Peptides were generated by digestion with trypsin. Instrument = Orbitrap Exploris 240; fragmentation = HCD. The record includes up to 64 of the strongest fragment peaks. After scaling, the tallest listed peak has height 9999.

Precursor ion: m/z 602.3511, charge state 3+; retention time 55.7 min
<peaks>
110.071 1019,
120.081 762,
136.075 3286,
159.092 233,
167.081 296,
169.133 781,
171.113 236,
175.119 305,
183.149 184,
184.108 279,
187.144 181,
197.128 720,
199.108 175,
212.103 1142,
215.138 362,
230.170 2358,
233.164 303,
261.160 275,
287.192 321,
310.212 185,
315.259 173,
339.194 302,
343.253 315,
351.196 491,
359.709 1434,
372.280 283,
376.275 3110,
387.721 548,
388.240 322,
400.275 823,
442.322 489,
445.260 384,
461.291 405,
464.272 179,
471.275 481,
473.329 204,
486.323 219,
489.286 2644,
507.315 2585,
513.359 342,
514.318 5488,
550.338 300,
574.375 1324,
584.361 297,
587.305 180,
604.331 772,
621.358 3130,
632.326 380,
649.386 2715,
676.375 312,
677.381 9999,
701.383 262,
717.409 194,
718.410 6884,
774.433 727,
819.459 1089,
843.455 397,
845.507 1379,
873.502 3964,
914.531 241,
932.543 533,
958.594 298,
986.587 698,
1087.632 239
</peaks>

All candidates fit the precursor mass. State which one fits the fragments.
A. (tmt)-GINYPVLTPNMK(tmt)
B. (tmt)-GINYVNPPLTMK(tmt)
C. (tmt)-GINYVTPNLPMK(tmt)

Option A: (tmt)-GINYPVLTPNMK(tmt). b and y ions matched to peaks: 15 for A, 6 for B and 6 for C.

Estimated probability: 99%
Labelled peaks:
376.275 y1
507.315 y2
621.358 y3
718.410 y4
359.709 y4^2+
819.459 y5
932.543 y6
287.192 b1
400.275 b2
514.318 b3
677.381 b4
774.433 b5
873.502 b6
986.587 b7
1087.632 b8
604.331 y3-17
701.383 y4-17
351.196 y4-17^2+
914.531 y6-18
372.280 a2
486.323 a3
649.386 a4
845.507 a6
958.594 a7
169.133 PV-28 internal
171.113 TP-28 internal
184.108 PN-28 internal
187.144 LT-28 internal
197.128 PV internal
199.108 TP internal
212.103 PN internal
215.138 LT internal
310.212 PVL internal
136.075 immonium Y
230.170 cleaved tag